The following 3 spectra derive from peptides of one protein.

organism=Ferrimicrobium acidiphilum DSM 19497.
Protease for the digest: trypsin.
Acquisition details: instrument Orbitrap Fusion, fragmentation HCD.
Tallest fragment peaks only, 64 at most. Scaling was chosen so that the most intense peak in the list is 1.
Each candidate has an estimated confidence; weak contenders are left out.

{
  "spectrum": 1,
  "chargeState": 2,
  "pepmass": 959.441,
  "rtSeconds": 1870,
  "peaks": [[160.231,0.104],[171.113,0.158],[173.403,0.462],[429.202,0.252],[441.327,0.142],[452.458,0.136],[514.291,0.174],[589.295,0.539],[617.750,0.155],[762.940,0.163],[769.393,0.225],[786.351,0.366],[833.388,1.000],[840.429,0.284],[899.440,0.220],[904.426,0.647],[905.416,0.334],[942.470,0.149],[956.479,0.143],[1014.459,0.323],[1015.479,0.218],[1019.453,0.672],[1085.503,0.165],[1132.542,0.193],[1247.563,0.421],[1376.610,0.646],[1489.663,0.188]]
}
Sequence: AVEELEDLDAPM(+15.99)PTSQ(+0.98)R
Conf.: 0.85
Other contenders: AVEELEDLDAP(+15.99)MPTSQ(+0.98)R (0.05)
These differ only in where the modification sits.
Peak identities under the best match: 589.30 is y5, 833.39 is y7, 904.43 is y8, 1019.45 is y9, 1132.54 is y10, 1247.56 is y11, 1376.61 is y12, 171.11 is b2, 429.20 is b4, 786.35 is b7, 899.44 is b8, 1014.46 is b9, 1085.50 is b10, 769.39 is y7-CH4SO, 840.43 is y8-CH4SO

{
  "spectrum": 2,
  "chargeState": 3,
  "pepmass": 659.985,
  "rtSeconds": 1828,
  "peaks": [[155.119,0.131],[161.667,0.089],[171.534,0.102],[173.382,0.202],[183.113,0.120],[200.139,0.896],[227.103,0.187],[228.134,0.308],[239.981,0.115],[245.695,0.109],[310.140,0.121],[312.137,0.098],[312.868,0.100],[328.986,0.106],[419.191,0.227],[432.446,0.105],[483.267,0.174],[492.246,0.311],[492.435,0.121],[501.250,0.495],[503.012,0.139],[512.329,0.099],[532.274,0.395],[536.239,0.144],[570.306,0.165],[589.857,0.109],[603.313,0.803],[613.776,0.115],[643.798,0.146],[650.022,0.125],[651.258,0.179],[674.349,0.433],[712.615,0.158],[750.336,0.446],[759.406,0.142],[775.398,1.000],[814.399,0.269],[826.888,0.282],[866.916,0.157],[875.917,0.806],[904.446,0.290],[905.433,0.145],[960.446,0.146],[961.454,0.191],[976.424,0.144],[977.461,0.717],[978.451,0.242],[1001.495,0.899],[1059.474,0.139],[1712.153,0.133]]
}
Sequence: NIVDKDEYPQ(+0.98)TAAIEDR
Conf.: 0.99
Peak identities: 419.19 is y3, 532.27 is y4, 603.31 is y5, 674.35 is y6, 775.40 is y7, 904.45 is y8, 1001.50 is y9, 501.25 is y9²⁺, 875.92 is y15²⁺, 228.13 is b2, 814.40 is b7, 977.46 is b8, 492.25 is y9-H2O²⁺, 866.92 is y15-H2O²⁺, 960.45 is b8-NH3, 643.80 is b11-H2O²⁺, 200.14 is a2, 227.10 is int PQ(+0.98), 536.24 is int KDEY

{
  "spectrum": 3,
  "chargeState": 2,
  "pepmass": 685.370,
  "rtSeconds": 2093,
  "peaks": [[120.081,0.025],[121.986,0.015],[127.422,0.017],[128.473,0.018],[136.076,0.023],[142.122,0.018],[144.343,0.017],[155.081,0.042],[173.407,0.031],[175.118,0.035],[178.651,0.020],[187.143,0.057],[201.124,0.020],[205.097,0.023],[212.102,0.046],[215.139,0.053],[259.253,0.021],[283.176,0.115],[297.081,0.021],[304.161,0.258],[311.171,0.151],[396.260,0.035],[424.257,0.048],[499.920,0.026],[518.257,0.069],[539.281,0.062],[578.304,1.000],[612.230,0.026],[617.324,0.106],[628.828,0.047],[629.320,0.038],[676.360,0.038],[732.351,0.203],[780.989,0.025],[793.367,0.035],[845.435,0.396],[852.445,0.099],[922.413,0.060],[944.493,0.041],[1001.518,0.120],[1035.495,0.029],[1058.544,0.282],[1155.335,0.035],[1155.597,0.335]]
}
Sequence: LTPGGVLDVVDER
Conf.: 0.99
Peak identities: 175.12 is y1, 304.16 is y2, 518.26 is y4, 617.32 is y5, 732.35 is y6, 845.44 is y7, 1001.52 is y9, 1058.54 is y10, 1155.60 is y11, 578.30 is y11²⁺, 628.83 is y12²⁺, 215.14 is b2, 187.14 is a2, 676.36 is precursor-H2O²⁺, 155.08 is int PG, 212.10 is int PGG, 311.17 is int PGGV, 424.26 is int PGGVL, 539.28 is int PGGVLD

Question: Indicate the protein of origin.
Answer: Glutamate decarboxylase (gadB, A0A0D8FW59).

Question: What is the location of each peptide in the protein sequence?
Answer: NIVDKDEYPQTAAIEDR (87-103), LTPGGVLDVVDER (192-204), AVEELEDLDAPMPTSQR (444-460).

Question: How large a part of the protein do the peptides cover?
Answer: Coverage: 47 of 466 residues, 10%.